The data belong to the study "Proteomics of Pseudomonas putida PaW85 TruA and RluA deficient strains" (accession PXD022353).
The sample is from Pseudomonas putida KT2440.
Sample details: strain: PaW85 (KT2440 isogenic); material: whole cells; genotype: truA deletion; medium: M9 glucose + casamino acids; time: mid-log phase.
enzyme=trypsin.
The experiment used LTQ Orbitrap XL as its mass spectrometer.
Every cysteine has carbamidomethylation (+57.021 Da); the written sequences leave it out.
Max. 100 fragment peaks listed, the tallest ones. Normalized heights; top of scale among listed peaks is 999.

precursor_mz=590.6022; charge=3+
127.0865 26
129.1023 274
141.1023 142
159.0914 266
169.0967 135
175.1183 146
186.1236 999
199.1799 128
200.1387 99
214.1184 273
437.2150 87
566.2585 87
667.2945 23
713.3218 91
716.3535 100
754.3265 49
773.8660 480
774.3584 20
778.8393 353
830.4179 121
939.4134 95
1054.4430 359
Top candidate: NVMGWKDANSTEFDR
Match probability: 99%
Competing matches: none
Chemical formula: C75H112N22O26S | Precursor error: +0.5 ppm | Intensity explained: 67% | Bond coverage: 8 of 14 | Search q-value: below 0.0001 | Taxon: Pseudomonas putida
Explained peaks:
159.0914  immonium W
175.1183  y1
186.1236  a2
214.1184  b2
437.2150  y3
566.2585  y4
713.3218  y12^2
716.3535  b6
754.3265  y6
778.8393  y13^2
939.4134  y8
1054.4430  y9